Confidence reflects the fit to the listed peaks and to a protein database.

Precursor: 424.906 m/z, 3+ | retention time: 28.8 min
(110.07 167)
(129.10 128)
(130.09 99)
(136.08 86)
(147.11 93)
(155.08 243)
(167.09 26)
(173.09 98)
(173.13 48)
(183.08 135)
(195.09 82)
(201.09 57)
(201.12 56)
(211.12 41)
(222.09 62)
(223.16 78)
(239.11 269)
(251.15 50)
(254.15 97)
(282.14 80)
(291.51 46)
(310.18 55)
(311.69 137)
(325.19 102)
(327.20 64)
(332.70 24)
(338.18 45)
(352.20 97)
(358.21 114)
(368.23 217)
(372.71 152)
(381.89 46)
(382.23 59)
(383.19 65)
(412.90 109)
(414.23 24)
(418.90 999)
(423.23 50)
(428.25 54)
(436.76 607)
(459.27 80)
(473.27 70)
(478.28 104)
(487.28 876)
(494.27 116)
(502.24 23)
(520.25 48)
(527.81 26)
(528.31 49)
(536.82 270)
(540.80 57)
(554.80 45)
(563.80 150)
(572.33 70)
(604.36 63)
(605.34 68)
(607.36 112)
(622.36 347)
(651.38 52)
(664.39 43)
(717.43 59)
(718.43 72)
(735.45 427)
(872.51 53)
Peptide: EAVTHIGRVYK, probability 99%
Modifications: none
Share of listed intensity explained: 80%
Backbone bonds with an ion: 8 of 10
Protein: Eukaryotic translation initiation factor 4E (EIF4E, P06730)
Residues whose order the peaks leave open: G7-V9
Fragment matches:
imm. H	110.07
y1-H2O	129.10
y1-NH3	130.09
imm. Y	136.08
y1	147.11
a2	173.09
int VT-CO	173.13
b2-H2O	183.08
b2	201.09
int VT	201.12
int TH-CO	211.12
int HI-CO	223.16
int TH	239.11
int HI	251.15
b3-H2O	282.14
y2	310.18
y5(2+)	311.69
y8(3+)	325.19
int VTH	338.18
int THI	352.20
y9(3+)	358.21
y6(2+)	368.23
y10(3+)	381.89
y10(3+) M+1	382.23
b4-H2O	383.19
precursor-H2O(3+)	418.90
y7-NH3(2+)	428.25
y7(2+)	436.76
b9-H2O(2+)	473.27
y8-H2O(2+)	478.28
y8(2+)	487.28
b5-H2O	520.25
y9-H2O(2+)	527.81
y9(2+)	536.82
b10-H2O(2+)	554.80
b10(2+)	563.80
y10(2+)	572.33
y5-NH3	605.34
y5	622.36
y6-NH3	718.43
y6	735.45
y7	872.51

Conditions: The sample was sourced from Homo sapiens. Proteins were subjected to digestion with trypsin. Fragmented using HCD.